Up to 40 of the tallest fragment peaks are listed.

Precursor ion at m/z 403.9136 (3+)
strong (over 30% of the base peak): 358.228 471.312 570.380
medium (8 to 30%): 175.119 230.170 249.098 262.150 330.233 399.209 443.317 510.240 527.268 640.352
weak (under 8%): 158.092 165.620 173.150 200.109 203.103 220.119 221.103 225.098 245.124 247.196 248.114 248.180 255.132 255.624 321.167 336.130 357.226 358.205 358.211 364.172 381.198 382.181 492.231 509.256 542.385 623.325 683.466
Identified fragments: 175.119: y1+; 262.150: y2+; 399.209: y3+; 200.109: y3++; 527.268: y4+; 640.352: y5+; 358.228: b1+; 471.312: b2+; 570.380: b3+; 683.466: b4+; 158.092: y1-NH3+; 245.124: y2-NH3+; 381.198: y3-H2O+; 382.181: y3-NH3+; 509.256: y4-H2O+; 510.240: y4-NH3+; 255.132: y4-H2O++; 255.624: y4-NH3++; 623.325: y5-NH3+; 330.233: a1+; 443.317: a2+; 542.385: a3+; 225.098: internal-HS; 230.170: tag ion
Suggested sequence: (+229.16)-QLVLQHSR (prob. 0.99)
Chemical formula: C50[13C]4H93N16[15N]O14
Precursor error: -0.2 ppm
Matched intensity: 89%
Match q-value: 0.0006
Species: Homo sapiens
Measured neutral mass: 1208.719 Da
Order taken from the database: none

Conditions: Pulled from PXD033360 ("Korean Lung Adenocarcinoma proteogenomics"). organism=Homo sapiens. Sample conditions: material: lung tissue; clinical group: never-smoker lung adenocarcinoma without EGFR or ALK alteration; extract: tryptic peptides, high-pH reversed-phase fraction, global proteome; fraction: 10. Proteolytic enzyme: trypsin. Spectra were acquired by HCD fragmentation; the instrument was Q Exactive.